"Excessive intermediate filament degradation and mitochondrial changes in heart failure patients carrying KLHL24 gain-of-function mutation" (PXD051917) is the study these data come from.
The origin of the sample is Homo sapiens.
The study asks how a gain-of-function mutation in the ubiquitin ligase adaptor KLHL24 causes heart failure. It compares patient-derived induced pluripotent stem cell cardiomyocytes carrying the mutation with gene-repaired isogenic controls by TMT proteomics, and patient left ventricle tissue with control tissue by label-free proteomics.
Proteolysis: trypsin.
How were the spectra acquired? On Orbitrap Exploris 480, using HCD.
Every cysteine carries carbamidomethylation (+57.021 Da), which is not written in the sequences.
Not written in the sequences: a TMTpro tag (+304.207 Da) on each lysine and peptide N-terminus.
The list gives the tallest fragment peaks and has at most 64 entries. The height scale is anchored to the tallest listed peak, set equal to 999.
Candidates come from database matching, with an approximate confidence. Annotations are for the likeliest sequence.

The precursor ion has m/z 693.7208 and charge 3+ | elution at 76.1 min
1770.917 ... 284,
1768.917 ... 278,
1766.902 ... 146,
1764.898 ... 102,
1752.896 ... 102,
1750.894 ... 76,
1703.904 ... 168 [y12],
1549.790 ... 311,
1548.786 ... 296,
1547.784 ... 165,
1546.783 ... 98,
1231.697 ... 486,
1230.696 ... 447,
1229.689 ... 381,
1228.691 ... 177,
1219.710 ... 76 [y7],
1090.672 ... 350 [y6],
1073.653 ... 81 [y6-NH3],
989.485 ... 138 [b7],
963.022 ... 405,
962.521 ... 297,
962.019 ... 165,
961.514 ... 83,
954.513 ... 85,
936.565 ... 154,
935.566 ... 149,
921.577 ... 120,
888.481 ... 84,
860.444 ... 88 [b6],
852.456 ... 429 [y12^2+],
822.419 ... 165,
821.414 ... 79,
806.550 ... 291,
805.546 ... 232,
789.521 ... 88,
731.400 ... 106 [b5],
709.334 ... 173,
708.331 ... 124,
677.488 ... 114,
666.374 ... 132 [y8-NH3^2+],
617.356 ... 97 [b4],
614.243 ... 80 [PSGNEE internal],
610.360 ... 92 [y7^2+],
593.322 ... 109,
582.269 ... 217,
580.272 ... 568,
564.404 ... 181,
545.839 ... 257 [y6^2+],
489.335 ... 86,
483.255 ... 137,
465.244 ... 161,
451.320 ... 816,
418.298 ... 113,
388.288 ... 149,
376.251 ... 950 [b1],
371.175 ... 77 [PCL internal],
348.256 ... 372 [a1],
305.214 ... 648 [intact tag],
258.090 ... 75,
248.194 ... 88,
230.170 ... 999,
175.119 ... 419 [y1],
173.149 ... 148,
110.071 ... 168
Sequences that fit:
- APSGNEEPCLLKR (very strong)
Mods: only the fixed ones
Formula: C77[13C]14H153N21[15N]4O27S
Calculated mass: 2078.1440 Da
Bonds covered: 6 of 12
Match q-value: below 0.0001
Source protein: Filamin-C (FLNC, Q14315)
Taxon: Homo sapiens
Stretches of unproven order: P2-G4, P8-K12